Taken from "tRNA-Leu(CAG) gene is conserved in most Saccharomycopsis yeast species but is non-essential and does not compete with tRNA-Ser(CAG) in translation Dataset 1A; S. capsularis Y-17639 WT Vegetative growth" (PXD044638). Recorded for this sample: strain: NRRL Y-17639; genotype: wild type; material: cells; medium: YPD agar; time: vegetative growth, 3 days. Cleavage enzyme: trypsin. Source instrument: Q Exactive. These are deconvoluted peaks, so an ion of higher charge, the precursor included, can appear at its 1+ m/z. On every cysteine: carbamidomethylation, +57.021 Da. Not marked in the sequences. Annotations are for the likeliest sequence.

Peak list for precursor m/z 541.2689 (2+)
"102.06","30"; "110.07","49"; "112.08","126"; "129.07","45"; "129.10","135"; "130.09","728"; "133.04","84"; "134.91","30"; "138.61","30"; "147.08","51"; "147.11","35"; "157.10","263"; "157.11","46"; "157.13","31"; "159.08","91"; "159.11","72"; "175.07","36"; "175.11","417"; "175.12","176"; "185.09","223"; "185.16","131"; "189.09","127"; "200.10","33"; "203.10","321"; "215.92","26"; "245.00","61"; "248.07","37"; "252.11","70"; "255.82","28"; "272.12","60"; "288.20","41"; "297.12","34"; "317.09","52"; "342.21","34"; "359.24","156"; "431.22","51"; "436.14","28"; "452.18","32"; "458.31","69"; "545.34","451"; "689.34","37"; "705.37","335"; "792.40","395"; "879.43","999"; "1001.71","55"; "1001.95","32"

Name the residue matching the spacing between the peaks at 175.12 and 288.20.
It works out to 113.08, which fits leucine or isoleucine (L/I) (residue mass 113.08).

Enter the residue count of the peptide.
Peptide length = 10 residues.

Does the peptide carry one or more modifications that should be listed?
None to report.

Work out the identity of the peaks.
879.43 y8, 545.34 y5, 175.11 a2, 792.40 y7, 705.37 y6, 203.10 b2, 185.09 b2-H2O, 175.12 y1, 359.24 y3, 189.09 internal-TS, 133.04 immonium C(cam), 458.31 y4, 272.12 b3-H2O, 431.22 y8-H2O++, 147.08 internal-SS-CO, 157.11 y1-H2O, 288.20 y2, 248.07 internal-SC, 175.07 internal-SS, 342.21 y3-NH3

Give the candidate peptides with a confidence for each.
TTSSCSVAIR - 0.99

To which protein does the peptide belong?
Guanine nucleotide exchange factor (DASC09_038700, A0AAV5QQH0, Saccharomycopsis crataegensis), residues 37 to 46.